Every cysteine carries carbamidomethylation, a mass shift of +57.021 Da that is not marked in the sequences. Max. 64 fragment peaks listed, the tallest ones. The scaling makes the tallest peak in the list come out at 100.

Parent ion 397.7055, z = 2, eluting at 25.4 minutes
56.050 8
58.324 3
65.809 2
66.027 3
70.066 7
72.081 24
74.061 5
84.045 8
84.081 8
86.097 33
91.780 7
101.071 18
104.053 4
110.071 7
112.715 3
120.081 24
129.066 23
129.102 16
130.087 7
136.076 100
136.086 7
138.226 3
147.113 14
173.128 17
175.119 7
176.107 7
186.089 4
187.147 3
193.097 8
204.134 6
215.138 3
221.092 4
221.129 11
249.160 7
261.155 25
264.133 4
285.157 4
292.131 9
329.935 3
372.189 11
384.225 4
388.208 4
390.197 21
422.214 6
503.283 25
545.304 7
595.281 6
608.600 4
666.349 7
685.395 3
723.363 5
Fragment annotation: immonium Y = 136.076; immonium L/I = 86.097; y5 = 503.283; y3 = 261.155; b2 = 129.066; y4 = 390.197; a2 = 101.071; y1-H2O = 129.102; y1 = 147.113; y4-H2O = 372.189; b3 = 292.131; immonium K-NH3 = 84.081; immonium E-H2O = 84.045; internal GY-CO = 193.097; y6 = 666.349; y1-NH3 = 130.087; y2 = 204.134; y7 = 723.363; internal GY = 221.092; a3 = 264.133
Call: AGYLEGGK (prob. 99%)
Calculated monoisotopic mass: 793.3970 Da
Mass error: -0.7 ppm
Matched intensity: 63%
Backbone bonds with an ion: 7 of 7
Source protein: Serine protease 1 (PRSS1, P00760)
Protein positions: 186-193
Species: Bos taurus
Measured neutral mass: 793.396 Da
Stretches of unproven order: none

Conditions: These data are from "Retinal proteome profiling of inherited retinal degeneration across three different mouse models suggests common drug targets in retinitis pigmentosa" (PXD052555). The sample was sourced from Mus musculus. Conditions of this sample: material: retina; genotype: Pde6b rd10 homozygous; health: retinitis pigmentosa model; time: postnatal day 38; setting: dark rearing to postnatal day 28, then cyclic light rearing for 9 days; sex: female. Proteins were subjected to digestion with trypsin. Instrument used: Q Exactive. Fragmentation used: HCD.